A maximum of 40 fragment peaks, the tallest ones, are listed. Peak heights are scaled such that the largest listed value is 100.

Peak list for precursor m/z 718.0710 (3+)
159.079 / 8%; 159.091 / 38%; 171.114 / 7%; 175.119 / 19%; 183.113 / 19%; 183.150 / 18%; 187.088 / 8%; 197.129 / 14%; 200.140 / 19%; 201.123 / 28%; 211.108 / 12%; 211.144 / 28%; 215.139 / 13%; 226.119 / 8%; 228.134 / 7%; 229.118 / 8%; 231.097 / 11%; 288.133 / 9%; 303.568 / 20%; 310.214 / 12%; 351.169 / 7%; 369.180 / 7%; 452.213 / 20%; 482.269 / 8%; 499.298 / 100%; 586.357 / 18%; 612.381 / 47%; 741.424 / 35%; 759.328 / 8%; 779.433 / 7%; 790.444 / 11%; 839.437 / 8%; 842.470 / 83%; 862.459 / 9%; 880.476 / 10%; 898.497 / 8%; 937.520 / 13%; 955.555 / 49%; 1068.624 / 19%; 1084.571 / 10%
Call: EVGTTPIVTWLLTEIPVGAR
Probability: 0.90
Monoisotopic mass: 2151.1940 Da; Error: -1.3 ppm; Intensity explained: 74%; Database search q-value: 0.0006; Protein match: Xaa-Pro aminopeptidase 2 (XPNPEP2, E1B735); Location: 133-152; Taxon: Bos taurus; Order taken from the database: E1-V2, G3-T9, P16-A19
Fragment annotation:
* 175.119 = y1 +R
* 499.298 = y5
* 612.381 = y6 +I
* 741.424 = y7 +E
* 842.470 = y8 +T
* 955.555 = y9 +L
* 229.118 = b2 +EV
* 898.497 = b9
* 1084.571 = b10 +W
* 482.269 = y5-NH3
* 211.108 = b2-H2O
* 369.180 = b4-H2O
* 779.433 = b8-H2O
* 880.476 = b9-H2O
* 201.123 = a2
* 183.150 = PI-CO internal
* 197.129 = PV internal
* 211.144 = PI internal
* 215.139 = LT internal
* 228.134 = VGA internal
* 231.097 = TE internal
* 288.133 = TW internal
* 310.214 = PIV internal
* 159.091 = imm W

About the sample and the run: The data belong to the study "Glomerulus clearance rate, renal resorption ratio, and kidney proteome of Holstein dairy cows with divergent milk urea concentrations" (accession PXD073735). The biological source of the sample is Bos taurus. Sample details: strain: German Holstein; material: kidney cortex and medulla; medium: total mixed ration, 15% crude protein. Digestion protease: trypsin. The mass spectrometer used for acquisition was Q Exactive HF.